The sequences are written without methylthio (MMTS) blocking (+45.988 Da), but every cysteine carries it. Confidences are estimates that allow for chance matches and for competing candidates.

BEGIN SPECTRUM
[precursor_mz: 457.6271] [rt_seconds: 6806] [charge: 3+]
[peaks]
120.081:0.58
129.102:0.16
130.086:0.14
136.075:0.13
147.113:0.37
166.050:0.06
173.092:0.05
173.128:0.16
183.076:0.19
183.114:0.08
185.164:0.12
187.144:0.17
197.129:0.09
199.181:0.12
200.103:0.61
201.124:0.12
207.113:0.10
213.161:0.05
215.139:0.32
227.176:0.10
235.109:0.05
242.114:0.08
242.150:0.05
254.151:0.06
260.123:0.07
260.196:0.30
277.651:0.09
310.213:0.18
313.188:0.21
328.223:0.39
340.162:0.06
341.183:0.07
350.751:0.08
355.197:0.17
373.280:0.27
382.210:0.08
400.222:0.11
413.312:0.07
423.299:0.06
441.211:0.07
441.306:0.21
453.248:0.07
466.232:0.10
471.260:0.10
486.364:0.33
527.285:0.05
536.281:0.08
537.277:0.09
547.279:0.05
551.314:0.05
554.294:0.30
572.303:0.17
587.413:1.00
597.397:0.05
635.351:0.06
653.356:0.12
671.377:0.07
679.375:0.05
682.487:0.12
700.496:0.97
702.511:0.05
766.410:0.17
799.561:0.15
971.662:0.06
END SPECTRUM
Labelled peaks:
| m/z | ion |
|---|---|
| 147.113 | y(1)+ |
| 260.196 | y(2)+ |
| 373.280 | y(3)+ |
| 187.144 | y(3)++ |
| 486.364 | y(4)+ |
| 587.413 | y(5)+ |
| 700.496 | y(6)+ |
| 350.751 | y(6)++ |
| 799.561 | y(7)+ |
| 200.103 | b(2)+ |
| 313.188 | b(3)+ |
| 400.222 | b(4)+ |
| 471.260 | b(5)+ |
| 572.303 | b(6)+ |
| 671.377 | b(7)+ |
| 129.102 | y(1)-H2O+ |
| 130.086 | y(1)-NH3+ |
| 682.487 | y(6)-H2O+ |
| 183.076 | b(2)-NH3+ |
| 382.210 | b(4)-H2O+ |
| 453.248 | b(5)-H2O+ |
| 554.294 | b(6)-H2O+ |
| 653.356 | b(7)-H2O+ |
| 173.092 | internal AT |
| 173.128 | internal LS-CO |
| 183.114 | internal LS-H2O |
| 185.164 | internal VL-CO |
| 197.129 | internal LT-H2O |
| 199.181 | internal LL-CO |
| 201.124 | internal LS |
| 213.161 | internal VL |
| 215.139 | internal LT |
| 227.176 | internal LL |
| 242.114 | internal SAT-H2O |
| 242.150 | internal QL |
| 260.123 | internal SAT |
| 310.213 | internal LTL-H2O |
| 328.223 | internal LTL |
| 441.306 | internal LTLL |
Likeliest peptide: AQLSATVLTLLIK
Assignment confidence: 0.99
Mods: none
Calculated monoisotopic mass: 1369.8545 Da
Precursor error: +3.7 ppm
Bonds covered: 11 of 12
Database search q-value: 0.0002
Protein's organism: Rattus norvegicus
Residues whose order the peaks leave open: A1-Q2

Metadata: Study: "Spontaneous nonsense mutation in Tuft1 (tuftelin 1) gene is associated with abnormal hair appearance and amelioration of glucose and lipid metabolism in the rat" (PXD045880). The sample was taken from Rattus norvegicus. Sample conditions: strain: BXH6 recombinant inbred; material: liver; genotype: wild type. Protease used: trypsin. Instrument and fragmentation method: Orbitrap Exploris 480, HCD.